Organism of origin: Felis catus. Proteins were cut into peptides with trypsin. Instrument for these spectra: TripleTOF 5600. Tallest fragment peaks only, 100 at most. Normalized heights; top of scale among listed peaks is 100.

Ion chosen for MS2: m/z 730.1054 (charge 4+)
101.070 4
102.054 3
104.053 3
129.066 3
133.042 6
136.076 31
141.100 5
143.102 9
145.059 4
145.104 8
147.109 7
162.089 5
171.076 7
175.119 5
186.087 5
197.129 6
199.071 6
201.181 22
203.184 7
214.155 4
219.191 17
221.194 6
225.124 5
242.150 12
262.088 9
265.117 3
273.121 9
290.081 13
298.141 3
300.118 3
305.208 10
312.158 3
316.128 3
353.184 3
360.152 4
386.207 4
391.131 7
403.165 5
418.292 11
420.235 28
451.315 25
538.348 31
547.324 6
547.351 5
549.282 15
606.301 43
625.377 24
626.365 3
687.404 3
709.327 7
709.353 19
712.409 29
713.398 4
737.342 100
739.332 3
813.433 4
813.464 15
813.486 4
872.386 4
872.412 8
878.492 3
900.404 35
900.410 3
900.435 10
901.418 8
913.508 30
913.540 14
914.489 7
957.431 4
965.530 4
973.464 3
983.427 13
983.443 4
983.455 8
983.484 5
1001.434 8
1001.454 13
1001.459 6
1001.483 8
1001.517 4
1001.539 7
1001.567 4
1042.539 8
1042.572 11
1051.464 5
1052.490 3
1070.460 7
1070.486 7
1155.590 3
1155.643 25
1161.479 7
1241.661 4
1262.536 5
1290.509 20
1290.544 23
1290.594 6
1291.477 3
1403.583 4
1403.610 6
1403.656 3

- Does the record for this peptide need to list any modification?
  Yes, record an iTRAQ 8-plex tag on the N-terminus, carbamidomethylation on C7 and an iTRAQ 8-plex tag on K21.

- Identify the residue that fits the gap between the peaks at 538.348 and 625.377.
  The residue matching the gap of 87.029 is serine (S), residue mass 87.032.

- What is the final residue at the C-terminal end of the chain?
  The residue is lysine (K).

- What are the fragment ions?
  451.315 -> y1+ +K[iTRAQ8plex]; 538.348 -> y2+ +S; 625.377 -> y3+ +S; 712.409 -> y4+ +S; 813.464 -> y5+ +T; 1001.539 -> y7+ +ST; 420.235 -> b1+ +[iTRAQ8plex]-D; 549.282 -> b2+ +E; 606.301 -> b3+ +G; 737.342 -> b4+ +M; 900.410 -> b5+ +Y; 1001.454 -> b6+ +T; 1161.479 -> b7+ +C[Carbamidomethyl]; 1290.544 -> b8+ +E; 1403.610 -> b9+ +L; 983.443 -> b6-H2O+; 872.412 -> a5+; 1262.536 -> a8+; 145.059 -> SG internal; 186.087 -> GQ internal; 214.155 -> LQ-CO internal; 242.150 -> LQ internal; 265.117 -> YT internal; 273.121 -> SGQ internal; 290.081 -> C[Carbamidomethyl]E internal; 360.152 -> SGQS internal; 403.165 -> C[Carbamidomethyl]EL internal; 101.070 -> immonium Q; 102.054 -> immonium E; 104.053 -> immonium M; 133.042 -> immonium C(cam); 136.076 -> immonium Y

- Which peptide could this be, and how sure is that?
  1. [iTRAQ8plex]-DEGMYTC[Carbamidomethyl]ELQLSGQSTTSSSK[iTRAQ8plex] (0.99)

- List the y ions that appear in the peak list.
  y1, y2, y3, y4, y5 and y7.

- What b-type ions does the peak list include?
  b1, b2, b3, b4, b5, b6, b7, b8 and b9.

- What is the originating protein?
  Thy-1 membrane glycoprotein (THY1, A0ABI7YUA5), residues 98 to 118.

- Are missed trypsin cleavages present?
  Missed cleavages: none.